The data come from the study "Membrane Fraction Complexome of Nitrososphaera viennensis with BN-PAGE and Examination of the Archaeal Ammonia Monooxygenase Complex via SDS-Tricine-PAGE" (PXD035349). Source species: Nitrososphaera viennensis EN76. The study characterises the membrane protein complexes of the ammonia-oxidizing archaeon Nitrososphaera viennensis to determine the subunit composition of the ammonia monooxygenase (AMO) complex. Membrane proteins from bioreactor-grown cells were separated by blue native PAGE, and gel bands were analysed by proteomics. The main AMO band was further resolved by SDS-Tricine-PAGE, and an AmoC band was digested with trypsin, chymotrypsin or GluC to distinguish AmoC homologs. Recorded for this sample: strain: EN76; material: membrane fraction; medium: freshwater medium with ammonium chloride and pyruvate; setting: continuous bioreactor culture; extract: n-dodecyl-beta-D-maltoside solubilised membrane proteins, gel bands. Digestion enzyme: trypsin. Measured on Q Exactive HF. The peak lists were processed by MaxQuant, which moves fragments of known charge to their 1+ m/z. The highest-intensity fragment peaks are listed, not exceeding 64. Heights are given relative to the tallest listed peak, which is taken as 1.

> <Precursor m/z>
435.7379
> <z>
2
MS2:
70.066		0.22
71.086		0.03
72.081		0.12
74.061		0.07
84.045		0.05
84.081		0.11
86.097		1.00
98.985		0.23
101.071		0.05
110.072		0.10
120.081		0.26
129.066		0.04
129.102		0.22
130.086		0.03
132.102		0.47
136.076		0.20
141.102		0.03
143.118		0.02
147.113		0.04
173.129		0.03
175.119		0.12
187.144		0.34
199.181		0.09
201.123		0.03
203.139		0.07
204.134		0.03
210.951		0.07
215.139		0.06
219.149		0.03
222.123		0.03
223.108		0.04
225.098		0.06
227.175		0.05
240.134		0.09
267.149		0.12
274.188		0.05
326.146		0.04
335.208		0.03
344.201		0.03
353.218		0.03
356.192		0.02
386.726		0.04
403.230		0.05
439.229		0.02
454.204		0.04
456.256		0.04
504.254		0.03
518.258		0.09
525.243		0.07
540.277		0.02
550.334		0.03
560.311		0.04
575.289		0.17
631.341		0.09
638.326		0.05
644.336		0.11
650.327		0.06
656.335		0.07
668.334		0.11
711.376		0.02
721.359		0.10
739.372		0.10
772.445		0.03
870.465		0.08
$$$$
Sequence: (-17.03)-QKLDEVR
ID confidence: 0.99
Also possible: -
Molecular formula: C37H63N11O13
Calculated monoisotopic mass: 869.4607 Da
Precursor error: +0.6 ppm
Share of listed intensity explained: 33%
Bonds covered: 5 of 6
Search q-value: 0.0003
Species: Nitrososphaera viennensis
Precursor neutral mass: 869.461 Da
Peak annotations: 175.119 y1, 274.188 y2, 403.230 y3, 518.258 y4, 631.341 y5, 240.134 b2, 353.218 b3, 222.123 b2-H2O, 223.108 b2-NH3, 335.208 b3-H2O, 84.045 a1, 870.465 prec, 72.081 immonium V, 84.081 immonium K-NH3, 86.097 immonium L/I, 101.071 immonium Q